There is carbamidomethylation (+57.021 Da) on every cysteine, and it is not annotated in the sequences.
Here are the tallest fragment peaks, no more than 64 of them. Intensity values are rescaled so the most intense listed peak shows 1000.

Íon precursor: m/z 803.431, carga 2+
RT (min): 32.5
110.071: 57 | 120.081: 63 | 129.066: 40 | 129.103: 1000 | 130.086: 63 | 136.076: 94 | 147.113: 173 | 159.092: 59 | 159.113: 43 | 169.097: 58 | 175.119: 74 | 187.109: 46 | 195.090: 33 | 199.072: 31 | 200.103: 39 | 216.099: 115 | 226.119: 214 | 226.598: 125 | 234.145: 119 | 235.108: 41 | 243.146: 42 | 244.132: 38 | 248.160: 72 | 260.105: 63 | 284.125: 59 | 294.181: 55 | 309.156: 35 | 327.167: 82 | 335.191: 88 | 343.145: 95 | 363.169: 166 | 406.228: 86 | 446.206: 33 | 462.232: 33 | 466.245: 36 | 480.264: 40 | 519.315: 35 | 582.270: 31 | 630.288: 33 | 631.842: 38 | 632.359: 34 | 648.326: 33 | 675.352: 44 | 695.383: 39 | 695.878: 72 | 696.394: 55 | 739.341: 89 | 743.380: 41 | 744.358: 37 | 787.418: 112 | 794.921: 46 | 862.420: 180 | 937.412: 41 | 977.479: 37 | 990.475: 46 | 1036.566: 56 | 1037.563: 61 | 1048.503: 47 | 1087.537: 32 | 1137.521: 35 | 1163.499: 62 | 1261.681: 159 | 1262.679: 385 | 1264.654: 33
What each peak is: 120.08 (immonium F) | 129.10 (y1-H2O) | 130.09 (y1-NH3) | 147.11 (y1) | 199.07 (b2-NH3) | 216.10 (b2) | 248.16 (y2) | 327.17 (b3-NH3) | 335.19 (y3) | 406.23 (y4) | 519.32 (y5) | 631.84 (y11²⁺) | 695.88 (y12²⁺) | 744.36 (PQ[+0.9840]FQEI internal) | 794.92 (prec-NH3²⁺) | 1036.57 (y9) | 1037.56 (y9+i) | 1087.54 (b9) | 1262.68 (y11)
Best hit: TNKPQ[+0.9840]FQEIIASTK
Reliability: 50%
Alternatives: TNKPQFQ[+0.9840]EIIASTK, 45%
Protein's organism: Arabidopsis thaliana

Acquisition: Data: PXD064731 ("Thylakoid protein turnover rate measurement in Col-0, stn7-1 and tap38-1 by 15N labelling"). The sample comes from Arabidopsis thaliana. The sample: strain: Col-0; genotype: wild type; treatment: 15N metabolic labelling. The sample was digested using trypsin. Instrument used: Orbitrap Exploris 240. Fragmentation used: HCD.